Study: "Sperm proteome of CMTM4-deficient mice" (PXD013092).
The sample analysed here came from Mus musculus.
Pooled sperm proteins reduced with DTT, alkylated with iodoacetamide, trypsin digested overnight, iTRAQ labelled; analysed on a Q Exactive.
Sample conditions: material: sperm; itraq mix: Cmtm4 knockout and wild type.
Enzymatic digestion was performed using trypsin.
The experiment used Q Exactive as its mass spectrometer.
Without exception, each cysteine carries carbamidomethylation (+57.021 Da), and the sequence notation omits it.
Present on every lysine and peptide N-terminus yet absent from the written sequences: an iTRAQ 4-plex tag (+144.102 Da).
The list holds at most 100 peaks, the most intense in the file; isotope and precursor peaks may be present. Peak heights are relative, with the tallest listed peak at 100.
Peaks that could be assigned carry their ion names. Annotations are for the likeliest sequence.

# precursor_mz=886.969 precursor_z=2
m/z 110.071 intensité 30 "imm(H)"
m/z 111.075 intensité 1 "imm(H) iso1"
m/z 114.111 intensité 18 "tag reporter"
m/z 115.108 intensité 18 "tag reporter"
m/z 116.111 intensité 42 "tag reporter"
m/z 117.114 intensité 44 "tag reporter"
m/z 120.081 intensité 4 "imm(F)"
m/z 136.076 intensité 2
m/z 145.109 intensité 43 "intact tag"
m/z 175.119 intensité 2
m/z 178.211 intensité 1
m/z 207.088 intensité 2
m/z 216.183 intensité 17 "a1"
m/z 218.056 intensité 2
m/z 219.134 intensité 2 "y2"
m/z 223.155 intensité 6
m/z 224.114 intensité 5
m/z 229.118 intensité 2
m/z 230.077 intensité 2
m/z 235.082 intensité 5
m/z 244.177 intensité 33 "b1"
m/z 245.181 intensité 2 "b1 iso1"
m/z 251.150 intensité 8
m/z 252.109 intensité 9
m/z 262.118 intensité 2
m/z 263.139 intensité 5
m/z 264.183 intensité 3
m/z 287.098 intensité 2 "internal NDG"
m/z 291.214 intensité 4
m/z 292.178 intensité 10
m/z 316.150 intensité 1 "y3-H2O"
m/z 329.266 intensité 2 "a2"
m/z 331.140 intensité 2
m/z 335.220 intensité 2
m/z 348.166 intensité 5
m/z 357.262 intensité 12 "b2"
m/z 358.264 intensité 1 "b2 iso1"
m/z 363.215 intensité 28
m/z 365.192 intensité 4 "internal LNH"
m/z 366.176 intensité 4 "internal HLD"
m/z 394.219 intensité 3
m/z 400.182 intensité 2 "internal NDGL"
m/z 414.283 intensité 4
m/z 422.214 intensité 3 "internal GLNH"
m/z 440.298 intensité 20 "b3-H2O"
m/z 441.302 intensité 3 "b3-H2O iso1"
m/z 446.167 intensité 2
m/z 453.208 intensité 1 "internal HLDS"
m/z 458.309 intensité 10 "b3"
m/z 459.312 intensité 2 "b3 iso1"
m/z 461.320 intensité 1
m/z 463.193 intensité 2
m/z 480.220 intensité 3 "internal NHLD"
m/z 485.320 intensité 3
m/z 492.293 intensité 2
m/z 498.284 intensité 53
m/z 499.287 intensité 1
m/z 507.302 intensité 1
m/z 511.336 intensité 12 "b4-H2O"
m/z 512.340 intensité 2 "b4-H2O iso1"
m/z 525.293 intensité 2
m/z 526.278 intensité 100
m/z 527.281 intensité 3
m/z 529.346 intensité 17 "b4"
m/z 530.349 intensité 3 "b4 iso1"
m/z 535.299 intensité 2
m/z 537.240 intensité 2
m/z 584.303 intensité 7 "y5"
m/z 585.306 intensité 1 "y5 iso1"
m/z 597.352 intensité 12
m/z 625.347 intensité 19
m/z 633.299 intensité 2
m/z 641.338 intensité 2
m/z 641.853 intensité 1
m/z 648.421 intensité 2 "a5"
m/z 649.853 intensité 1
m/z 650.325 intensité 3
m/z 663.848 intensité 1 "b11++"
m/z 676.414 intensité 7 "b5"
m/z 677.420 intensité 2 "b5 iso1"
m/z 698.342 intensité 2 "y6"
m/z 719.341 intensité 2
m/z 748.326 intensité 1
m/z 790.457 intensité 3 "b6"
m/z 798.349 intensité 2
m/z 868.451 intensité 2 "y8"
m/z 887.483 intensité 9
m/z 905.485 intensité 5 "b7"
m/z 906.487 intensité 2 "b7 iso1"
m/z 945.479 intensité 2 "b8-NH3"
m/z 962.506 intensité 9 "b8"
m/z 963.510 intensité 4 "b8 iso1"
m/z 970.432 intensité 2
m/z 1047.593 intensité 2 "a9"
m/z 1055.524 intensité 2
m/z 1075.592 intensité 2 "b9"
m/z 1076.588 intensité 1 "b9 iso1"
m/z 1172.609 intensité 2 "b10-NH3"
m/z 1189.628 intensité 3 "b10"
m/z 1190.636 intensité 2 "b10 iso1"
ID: VITAFNDGLNHLDSL (prob. 0.99)
Modified residues: only the fixed ones
Elemental formula: C76[13C]3H125N20[15N]O25
Calculated monoisotopic mass: 1771.9226 Da
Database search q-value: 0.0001
Neutral mass: 1771.923 Da
Order not fixed by the main ion series: L12-D13, S14-L15